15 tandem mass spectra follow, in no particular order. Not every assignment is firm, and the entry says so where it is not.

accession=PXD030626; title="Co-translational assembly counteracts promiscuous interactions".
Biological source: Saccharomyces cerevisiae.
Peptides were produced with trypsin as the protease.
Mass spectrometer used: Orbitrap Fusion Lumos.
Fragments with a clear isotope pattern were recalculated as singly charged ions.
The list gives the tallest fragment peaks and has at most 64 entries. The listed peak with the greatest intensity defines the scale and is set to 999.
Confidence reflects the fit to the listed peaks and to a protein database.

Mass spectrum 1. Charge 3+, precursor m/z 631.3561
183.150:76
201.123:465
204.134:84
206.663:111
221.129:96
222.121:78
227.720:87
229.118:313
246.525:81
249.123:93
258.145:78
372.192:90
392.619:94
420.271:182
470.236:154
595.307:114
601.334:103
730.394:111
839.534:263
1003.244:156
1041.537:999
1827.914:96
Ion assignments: 204.134 y2, 221.129 a2, 249.123 b2, 258.145 y3-NH3, 420.271 y9^2, 839.534 y9
Best match: TFIDTFNTLPLAAIVAGK
Reliability: 60%
Could also be: none of these (40%)

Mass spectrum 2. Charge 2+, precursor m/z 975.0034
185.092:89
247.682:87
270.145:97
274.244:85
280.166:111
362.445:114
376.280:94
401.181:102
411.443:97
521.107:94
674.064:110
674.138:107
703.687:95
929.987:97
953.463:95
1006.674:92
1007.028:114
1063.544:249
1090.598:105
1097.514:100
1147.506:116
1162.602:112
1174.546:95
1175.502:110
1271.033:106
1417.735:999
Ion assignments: 401.181 b4-H2O, 1063.544 y9, 1162.602 y10, 1417.735 b14
Best match: FSPSLPSAVSFTVPEVER
Reliability: 60%
Could also be: none of these (40%)

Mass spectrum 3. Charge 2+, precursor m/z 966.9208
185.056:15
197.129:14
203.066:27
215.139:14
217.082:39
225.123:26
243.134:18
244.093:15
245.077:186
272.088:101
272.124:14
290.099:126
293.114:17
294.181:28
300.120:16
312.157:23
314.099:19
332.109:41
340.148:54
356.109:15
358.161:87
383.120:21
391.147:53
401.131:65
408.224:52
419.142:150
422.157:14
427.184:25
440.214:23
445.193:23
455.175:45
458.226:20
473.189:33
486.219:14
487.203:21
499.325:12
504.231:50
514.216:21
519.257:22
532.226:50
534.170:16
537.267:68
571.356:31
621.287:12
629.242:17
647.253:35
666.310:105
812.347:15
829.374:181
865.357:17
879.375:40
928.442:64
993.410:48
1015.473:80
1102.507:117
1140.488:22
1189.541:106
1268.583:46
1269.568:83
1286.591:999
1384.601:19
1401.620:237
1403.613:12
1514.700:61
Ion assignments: 185.056 int SD-H2O, 203.066 int SD, 215.139 int EL-CO, 217.082 int DE-CO, 225.123 int EL-H2O, 243.134 int EL, 244.093 int EN, 245.077 int DE, 272.088 b3-H2O, 272.124 int PSS, 290.099 b3, 293.114 int YE, 294.181 y2, 300.120 int DPS, 314.099 int SDE-H2O, 332.109 int SDE, 358.161 int DEL, 391.147 a4, 401.131 b4-H2O, 408.224 y3, 419.142 b4, 422.157 int YEE, 445.193 int SDEL, 458.226 int PSSSV, 473.189 int DELD, 504.231 a5, 514.216 b5-H2O, 519.257 y4-H2O, 532.226 b5, 537.267 y4, 621.287 int PSSSVY, 629.242 b6-H2O, 647.253 b6, 666.310 y5, 812.347 y6-NH3, 829.374 y6, 928.442 y7, 1015.473 y8, 1102.507 y9, 1189.541 y10, 1268.583 y11-H2O, 1269.568 y11-NH3, 1286.591 y11, 1384.601 y12-NH3, 1401.620 y12, 1514.700 y13
Best match: SSDELDPSSSVYEENFK
Reliability: 98%
Could also be: n/a
Chemical formula: C82H121N19O35; Intensity explained: 89%; Backbone bonds with an ion: 13 of 16; Protein's organism: Saccharomyces cerevisiae; Order not fixed by the main ion series: S1-D3, F16-K17

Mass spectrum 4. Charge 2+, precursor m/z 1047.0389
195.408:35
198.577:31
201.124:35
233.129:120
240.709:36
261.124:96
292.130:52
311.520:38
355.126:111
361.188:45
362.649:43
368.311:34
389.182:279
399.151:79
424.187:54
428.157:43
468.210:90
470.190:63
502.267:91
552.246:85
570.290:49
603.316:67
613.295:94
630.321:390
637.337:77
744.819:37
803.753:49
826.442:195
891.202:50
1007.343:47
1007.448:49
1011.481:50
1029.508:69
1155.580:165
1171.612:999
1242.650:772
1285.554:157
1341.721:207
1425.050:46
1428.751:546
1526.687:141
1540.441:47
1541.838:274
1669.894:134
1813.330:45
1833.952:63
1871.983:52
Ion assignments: 201.124 int LS, 233.129 a2, 261.124 b2, 292.130 int YQ, 389.182 int PYQ, 424.187 b3, 502.267 int PYQL, 552.246 b4, 613.295 y6-NH3, 630.321 y6, 826.442 y8, 1171.612 y11, 1242.650 y12, 1341.721 y13, 1428.751 y14, 1541.838 y15, 1669.894 y16
Best match: YPYQLSVAPTFPVPPSSSR
Reliability: 99%
Could also be: n/a
Chemical formula: C98H145N23O28; Intensity explained: 70%; Backbone bonds with an ion: 9 of 18; Protein's organism: Saccharomyces cerevisiae; Order not fixed by the main ion series: Y1-P2, P9-F11, P12-V13, P14-R19

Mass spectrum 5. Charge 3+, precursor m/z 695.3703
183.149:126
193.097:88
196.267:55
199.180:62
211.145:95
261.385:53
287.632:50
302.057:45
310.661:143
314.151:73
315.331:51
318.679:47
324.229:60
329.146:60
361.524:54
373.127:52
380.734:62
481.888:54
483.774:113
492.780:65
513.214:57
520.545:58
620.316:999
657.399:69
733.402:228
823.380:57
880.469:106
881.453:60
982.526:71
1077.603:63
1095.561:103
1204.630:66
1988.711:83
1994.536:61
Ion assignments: 183.149 int PI-CO, 193.097 a2, 211.145 int PI, 310.661 y5^2, 324.229 int PIL, 620.316 y5, 657.399 b6, 733.402 y6, 880.469 y7, 1095.561 y9, 1204.630 b11
Best match: GYPILIQGFNTFLPQGYR
Reliability: 90%
Could also be: n/a
Chemical formula: C100H146N24O25; Intensity explained: 60%; Backbone bonds with an ion: 5 of 17; Protein's organism: Saccharomyces cerevisiae; Order not fixed by the main ion series: G1-I6, Q7-F9, N10-T11, P14-R18

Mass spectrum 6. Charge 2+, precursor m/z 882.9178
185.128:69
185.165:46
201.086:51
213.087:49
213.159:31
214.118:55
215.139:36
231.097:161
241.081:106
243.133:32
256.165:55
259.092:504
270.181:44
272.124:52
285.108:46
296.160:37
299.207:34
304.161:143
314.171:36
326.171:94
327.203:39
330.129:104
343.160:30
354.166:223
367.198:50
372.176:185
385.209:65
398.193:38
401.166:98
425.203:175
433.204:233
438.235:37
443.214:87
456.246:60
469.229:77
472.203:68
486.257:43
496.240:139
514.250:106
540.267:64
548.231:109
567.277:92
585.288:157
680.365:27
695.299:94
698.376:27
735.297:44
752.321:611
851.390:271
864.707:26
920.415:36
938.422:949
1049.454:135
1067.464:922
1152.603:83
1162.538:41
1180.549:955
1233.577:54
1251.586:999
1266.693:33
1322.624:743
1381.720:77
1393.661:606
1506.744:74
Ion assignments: 185.128 int IA, 214.118 int AAA, 215.139 int EI-CO, 231.097 a2, 241.081 b2-H2O, 243.133 int EI, 256.165 int IAA, 259.092 b2, 296.160 int EIA-H2O, 304.161 y2, 314.171 int EIA, 327.203 int IAAA, 354.166 b3-H2O, 372.176 b3, 385.209 int EIAA, 425.203 b4-H2O, 433.204 y3, 443.214 b4, 486.257 a5, 496.240 b5-H2O, 514.250 b5, 548.231 y4, 567.277 b6-H2O, 585.288 b6, 680.365 b7-H2O, 695.299 y5, 698.376 b7, 735.297 y6-NH3, 752.321 y6, 851.390 y7, 920.415 y8-H2O, 938.422 y8, 1049.454 y9-H2O, 1067.464 y9, 1162.538 y10-H2O, 1180.549 y10, 1233.577 y11-H2O, 1251.586 y11, 1322.624 y12, 1393.661 y13, 1506.744 y14
Best match: EEIAAALESVGFDEER
Reliability: 99%
Could also be: n/a
Chemical formula: C75H117N19O30; Intensity explained: 88%; Backbone bonds with an ion: 13 of 15; Protein's organism: Saccharomyces cerevisiae; Order not fixed by the main ion series: E15-R16

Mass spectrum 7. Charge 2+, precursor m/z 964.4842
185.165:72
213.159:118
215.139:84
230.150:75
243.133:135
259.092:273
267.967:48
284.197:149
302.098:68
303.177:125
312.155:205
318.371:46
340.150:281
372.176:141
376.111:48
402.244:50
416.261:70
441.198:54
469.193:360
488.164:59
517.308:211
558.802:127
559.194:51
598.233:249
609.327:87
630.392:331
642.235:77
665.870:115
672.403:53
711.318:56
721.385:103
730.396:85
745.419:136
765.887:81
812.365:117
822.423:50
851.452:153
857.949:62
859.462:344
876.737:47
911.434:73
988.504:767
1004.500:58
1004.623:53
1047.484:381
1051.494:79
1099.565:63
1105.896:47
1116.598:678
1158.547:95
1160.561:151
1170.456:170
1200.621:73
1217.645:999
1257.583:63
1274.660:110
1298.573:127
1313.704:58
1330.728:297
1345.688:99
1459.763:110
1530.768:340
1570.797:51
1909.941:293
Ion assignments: 215.139 int LT, 230.150 int TK, 243.133 int IE, 259.092 int EE, 303.177 y2, 312.155 a3, 340.150 b3, 372.176 int IEE, 416.261 y3, 441.198 a4, 469.193 b4, 517.308 y4, 558.802 y9^2, 598.233 b5, 609.327 y10^2, 630.392 y5, 665.870 y11^2, 711.318 b6, 721.385 y12-H2O^2, 730.396 y12^2, 745.419 y6, 812.365 b7, 851.452 y14^2, 859.462 y7, 988.504 y8, 1051.494 b9-H2O, 1099.565 y9-NH3, 1116.598 y9, 1200.621 y10-NH3, 1217.645 y10, 1298.573 b11, 1313.704 y11-NH3, 1330.728 y11, 1459.763 y12, 1570.797 y13-H2O
Best match: [-17.0265]-QDIEELTKENDITIQR
Reliability: 99%
Could also be: n/a
Chemical formula: C81H134N22O32; Intensity explained: 71%; Backbone bonds with an ion: 13 of 15; Protein's organism: Saccharomyces cerevisiae; Order not fixed by the main ion series: Q1-D2, Q15-R16

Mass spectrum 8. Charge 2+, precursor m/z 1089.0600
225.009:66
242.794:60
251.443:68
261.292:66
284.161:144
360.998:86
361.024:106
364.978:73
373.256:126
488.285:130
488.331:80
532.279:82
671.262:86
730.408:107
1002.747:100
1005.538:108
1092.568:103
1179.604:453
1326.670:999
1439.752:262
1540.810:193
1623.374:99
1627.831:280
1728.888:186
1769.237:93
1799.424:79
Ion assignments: 284.161 b3-H2O, 373.256 y3, 488.285 y4, 532.279 b5-H2O, 730.408 y6, 1005.538 y8, 1092.568 y9, 1179.604 y10, 1326.670 y11, 1439.752 y12, 1540.810 y13, 1627.831 y14, 1728.888 y15
Best match: LTSFTSTIFSSQFLEDVVR
Reliability: 99%
Could also be: n/a
Chemical formula: C99H153N23O32; Intensity explained: 75%; Backbone bonds with an ion: 11 of 18; Protein's organism: Saccharomyces cerevisiae; Order not fixed by the main ion series: L1-F4, Q12-F13, L14-E15, V17-R19

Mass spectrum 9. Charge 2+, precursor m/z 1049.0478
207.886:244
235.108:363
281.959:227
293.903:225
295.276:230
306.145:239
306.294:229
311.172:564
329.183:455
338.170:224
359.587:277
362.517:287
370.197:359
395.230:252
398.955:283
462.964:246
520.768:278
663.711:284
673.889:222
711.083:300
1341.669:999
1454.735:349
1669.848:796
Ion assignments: 311.172 b3-H2O, 329.183 b3, 395.230 y3, 1341.669 y11, 1669.848 y14
Best match: LNTVTNLNEIDFTNIFTK
Reliability: 90%
Could also be: n/a
Chemical formula: C94H149N23O31; Intensity explained: 39%; Backbone bonds with an ion: 4 of 17; Protein's organism: Saccharomyces cerevisiae; Order not fixed by the main ion series: L1-T3, T5-L7, N8-I15, F16-K18

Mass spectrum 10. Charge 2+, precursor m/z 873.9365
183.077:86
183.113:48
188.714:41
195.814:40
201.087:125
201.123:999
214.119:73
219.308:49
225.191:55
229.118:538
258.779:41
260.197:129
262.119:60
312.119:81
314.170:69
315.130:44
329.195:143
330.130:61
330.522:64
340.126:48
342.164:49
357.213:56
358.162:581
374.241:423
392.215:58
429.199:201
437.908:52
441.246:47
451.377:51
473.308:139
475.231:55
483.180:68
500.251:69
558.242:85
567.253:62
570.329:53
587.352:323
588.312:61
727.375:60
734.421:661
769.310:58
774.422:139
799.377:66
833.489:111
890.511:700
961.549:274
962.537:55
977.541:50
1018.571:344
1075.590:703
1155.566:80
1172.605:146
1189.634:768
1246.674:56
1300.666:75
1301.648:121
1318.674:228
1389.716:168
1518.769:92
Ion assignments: 183.077 int EA-H2O, 201.087 int EA, 201.123 a2, 214.119 int NV, 229.118 b2, 260.197 y2, 262.119 int FN, 312.119 int EAE-H2O, 314.170 int IEA, 315.130 int AEN, 330.130 int EAE, 357.213 y3-NH3, 358.162 b3, 374.241 y3, 429.199 b4, 441.246 int NVNL, 473.308 y4, 475.231 int FNVN, 558.242 b5, 570.329 y5-NH3, 587.352 y5, 734.421 y6, 833.489 y7, 890.511 y8, 961.549 y9, 1018.571 y10, 1075.590 y11, 1172.605 y12-NH3, 1189.634 y12, 1300.666 y13-H2O, 1301.648 y13-NH3, 1318.674 y13, 1389.716 y14, 1518.769 y15
Best match: DIEAENGGAGVFNVNLK
Reliability: 99%
Could also be: n/a
Chemical formula: C75H119N21O27; Intensity explained: 85%; Backbone bonds with an ion: 14 of 16; Protein's organism: Saccharomyces cerevisiae; Order not fixed by the main ion series: D1-I2, L16-K17

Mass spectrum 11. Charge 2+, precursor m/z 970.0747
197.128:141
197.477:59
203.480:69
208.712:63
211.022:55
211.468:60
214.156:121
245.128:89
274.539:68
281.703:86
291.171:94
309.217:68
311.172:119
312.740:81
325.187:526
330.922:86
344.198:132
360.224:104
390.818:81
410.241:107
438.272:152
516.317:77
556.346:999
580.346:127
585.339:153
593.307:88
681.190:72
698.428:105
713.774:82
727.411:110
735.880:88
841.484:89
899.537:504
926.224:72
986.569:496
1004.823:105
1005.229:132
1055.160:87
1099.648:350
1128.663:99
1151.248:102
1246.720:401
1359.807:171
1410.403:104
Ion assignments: 197.128 int PV, 245.128 int PF, 311.172 int PVN, 325.187 int PVQ, 344.198 int PFV, 360.224 y3, 410.241 int VPVN, 438.272 int LPVQ, 556.346 y5, 580.346 b6, 585.339 int PVQLF, 698.428 int PVQLFI, 899.537 y8, 986.569 y9, 1099.648 y10, 1246.720 y11, 1359.807 y12
Best match: AALPVQLFISPFVPVNVK
Reliability: 90%
Could also be: n/a
Chemical formula: C95H151N21O22; Intensity explained: 67%; Backbone bonds with an ion: 7 of 17; Protein's organism: Saccharomyces cerevisiae; Order not fixed by the main ion series: A1-Q6, P11-V13, P14-V15, N16-K18

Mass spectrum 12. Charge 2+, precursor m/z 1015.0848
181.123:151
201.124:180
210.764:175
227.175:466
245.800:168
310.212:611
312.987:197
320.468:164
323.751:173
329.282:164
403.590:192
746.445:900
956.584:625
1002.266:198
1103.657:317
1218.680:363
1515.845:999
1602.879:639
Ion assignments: 201.124 int TV, 227.175 b2, 310.212 b3-H2O, 746.445 y6, 956.584 y8, 1103.657 y9, 1218.680 y10, 1515.845 y13, 1602.879 y14
Best match: ILTVSPTVDFPIPFLLEK
Reliability: 90%
Could also be: n/a
Chemical formula: C99H157N19O26; Intensity explained: 76%; Backbone bonds with an ion: 7 of 17; Protein's organism: Saccharomyces cerevisiae; Order not fixed by the main ion series: T3-V4, P6-V8, P11-I12, P13-K18

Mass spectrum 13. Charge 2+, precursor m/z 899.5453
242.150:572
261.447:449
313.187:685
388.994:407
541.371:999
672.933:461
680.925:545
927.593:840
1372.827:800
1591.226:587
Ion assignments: 242.150 b3, 313.187 b4, 541.371 y5, 927.593 y9, 1372.827 y13
Best match: AVAAIFANIATTIPLIAK
Reliability: 90%
Could also be: n/a
Chemical formula: C85H144N20O22; Intensity explained: 61%; Backbone bonds with an ion: 5 of 17; Protein's organism: Saccharomyces cerevisiae; Order not fixed by the main ion series: A1-A3, F6-I9, A10-I13, P14-K18

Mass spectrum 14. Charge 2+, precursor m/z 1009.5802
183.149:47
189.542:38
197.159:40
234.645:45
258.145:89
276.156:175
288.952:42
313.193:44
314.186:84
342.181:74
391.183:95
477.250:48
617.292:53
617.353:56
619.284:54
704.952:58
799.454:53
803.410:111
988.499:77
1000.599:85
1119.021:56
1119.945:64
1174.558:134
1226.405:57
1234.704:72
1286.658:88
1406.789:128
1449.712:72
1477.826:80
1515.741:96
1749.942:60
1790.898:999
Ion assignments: 799.454 y7-NH3, 1000.599 y9, 1234.704 y11, 1406.789 y13, 1477.826 y14
Best match: LLSNLATAYAIAIIQSDLK
Reliability: 60%
Could also be: none of these (40%)

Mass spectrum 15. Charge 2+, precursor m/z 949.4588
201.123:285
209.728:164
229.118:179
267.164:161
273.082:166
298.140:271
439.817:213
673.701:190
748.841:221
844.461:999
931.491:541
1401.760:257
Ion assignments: 201.123 a2, 229.118 b2, 298.140 b3-H2O, 844.461 y8, 931.491 y9
Best match: DISLMEFMSPPLSMATK
Reliability: 60%
Could also be: none of these (40%)